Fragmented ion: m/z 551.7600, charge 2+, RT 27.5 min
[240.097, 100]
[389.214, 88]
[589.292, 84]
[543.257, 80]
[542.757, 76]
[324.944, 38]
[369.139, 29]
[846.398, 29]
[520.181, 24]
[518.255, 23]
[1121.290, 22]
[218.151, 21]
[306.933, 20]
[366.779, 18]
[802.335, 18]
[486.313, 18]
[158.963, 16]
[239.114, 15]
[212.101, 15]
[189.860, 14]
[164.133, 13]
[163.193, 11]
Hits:
1) QQEQAEGNAK (prob. 99%)
Mods: none | Monoisotopic mass: 1101.5051 Da | Precursor mass error: +0.3 ppm | Bonds covered: 5 of 9 | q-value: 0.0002 | Protein: Peptidyl-prolyl cis-trans isomerase (B9G79_06445, A0A1Z3N6W7) | Residues: 91-100 | Organism: Bdellovibrio bacteriovorus
Marked peaks: y2 = 218.15, b2-H2O = 239.11, b2-NH3 = 240.10, b3-NH3 = 369.14, y4 = 389.21, y5 = 518.26, parent-H2O^2 = 542.76, parent-H2O^2+i = 543.26, y6 = 589.29, y8 = 846.40

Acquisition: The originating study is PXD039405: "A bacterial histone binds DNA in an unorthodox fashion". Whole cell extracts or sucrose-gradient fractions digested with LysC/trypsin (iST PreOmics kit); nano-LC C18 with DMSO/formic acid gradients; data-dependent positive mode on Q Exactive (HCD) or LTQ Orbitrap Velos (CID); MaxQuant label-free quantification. Recorded for this sample: organism: Bdellovibrio bacteriovorus; material: cells; extract: whole cell extract; method: Q Exactive, HCD, 120 min gradient. Digest: trypsin. Spectra were acquired by HCD fragmentation.